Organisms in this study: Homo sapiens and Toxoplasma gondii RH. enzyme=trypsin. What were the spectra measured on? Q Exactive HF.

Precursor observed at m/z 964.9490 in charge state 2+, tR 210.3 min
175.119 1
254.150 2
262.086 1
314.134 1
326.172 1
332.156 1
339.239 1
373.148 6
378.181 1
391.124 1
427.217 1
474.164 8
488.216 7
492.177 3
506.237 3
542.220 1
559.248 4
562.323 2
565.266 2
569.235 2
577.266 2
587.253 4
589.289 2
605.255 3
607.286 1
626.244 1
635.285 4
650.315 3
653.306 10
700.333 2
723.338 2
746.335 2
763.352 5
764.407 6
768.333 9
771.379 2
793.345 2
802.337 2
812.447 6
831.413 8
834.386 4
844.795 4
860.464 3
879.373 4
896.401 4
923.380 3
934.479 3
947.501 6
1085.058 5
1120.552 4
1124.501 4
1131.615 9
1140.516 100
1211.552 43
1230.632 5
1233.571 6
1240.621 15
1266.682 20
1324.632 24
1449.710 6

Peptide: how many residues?
16 amino acid residues.

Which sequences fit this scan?
C(cam)TETLLAPFQDFQC(cam)AK
Conf.: 99%

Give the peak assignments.
262.086,b2
378.181,y3
391.124,b3
474.164,b4-H2O
488.216,int PFQD
492.177,b4
506.237,y4
577.266,a5
587.253,b5-H2O
605.255,b5
635.285,int PFQDF
653.306,y5
700.333,b6-H2O
768.333,y6
771.379,b7-H2O
879.373,y7-NH3
896.401,y7
1140.516,y9
1211.552,y10
1324.632,y11

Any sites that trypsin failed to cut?
Missed sites: 0.

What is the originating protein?
PQ loop repeat-containing protein (TGVEG_253420, V4ZDB0, Toxoplasma gondii), residues 150 to 165 (other genes whose proteins hold it: 1).

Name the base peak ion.
At m/z 1140.516 the ion is y9, which denotes the last 9 residues (PFQDFQCAK), charge 1+.

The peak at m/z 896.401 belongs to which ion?
The signal at m/z 896.401 is annotated y7: the last 7 residues (QDFQCAK), charge 1+.